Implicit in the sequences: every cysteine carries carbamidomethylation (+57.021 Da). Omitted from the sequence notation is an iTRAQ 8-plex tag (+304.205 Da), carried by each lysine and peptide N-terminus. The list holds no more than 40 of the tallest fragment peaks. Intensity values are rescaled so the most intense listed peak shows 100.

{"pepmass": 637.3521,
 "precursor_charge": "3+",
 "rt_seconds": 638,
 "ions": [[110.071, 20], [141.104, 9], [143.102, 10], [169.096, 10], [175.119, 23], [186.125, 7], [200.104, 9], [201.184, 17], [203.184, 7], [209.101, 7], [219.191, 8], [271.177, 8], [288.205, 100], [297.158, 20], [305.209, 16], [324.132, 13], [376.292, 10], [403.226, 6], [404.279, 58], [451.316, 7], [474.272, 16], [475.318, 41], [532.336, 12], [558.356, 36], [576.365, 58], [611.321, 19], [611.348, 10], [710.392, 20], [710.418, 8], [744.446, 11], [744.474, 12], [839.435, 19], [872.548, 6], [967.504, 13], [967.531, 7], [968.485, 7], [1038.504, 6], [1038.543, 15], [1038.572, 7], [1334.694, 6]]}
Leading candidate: VATPAQAQEVHADLR, probability 99%
Modified residues: only the fixed ones
Theoretical neutral mass: 1909.0324 Da
Stretches of unproven order: P4-A5
Peaks accounted for: imm(H) (110.07) | int PA-CO (141.10) | int PA (169.10) | y1 (175.12) | int AQ (200.10) | int HA (209.10) | y2-NH3 (271.18) | y2 (288.21) | y5-H2O^2 (297.16) | whole tag (305.21) | int HAD (324.13) | a1 (376.29) | y3 (403.23) | b1 (404.28) | y4 (474.27) | b2 (475.32) | b3-H2O (558.36) | b3 (576.37) | y5 (611.32) | y6 (710.39) | b5 (744.45) | y7 (839.44) | y8 (967.50) | y9 (1038.54) | y12 (1334.69)

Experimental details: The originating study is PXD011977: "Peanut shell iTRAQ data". Sample: Arachis hypogaea. Conditions of this sample: run type: fraction series; material: shell; extract: high-pH reversed-phase peptide fraction; itraq channels: mixed treatment conditions. The proteins were cleaved with trypsin. Mass spectrometer used: TripleTOF 5600.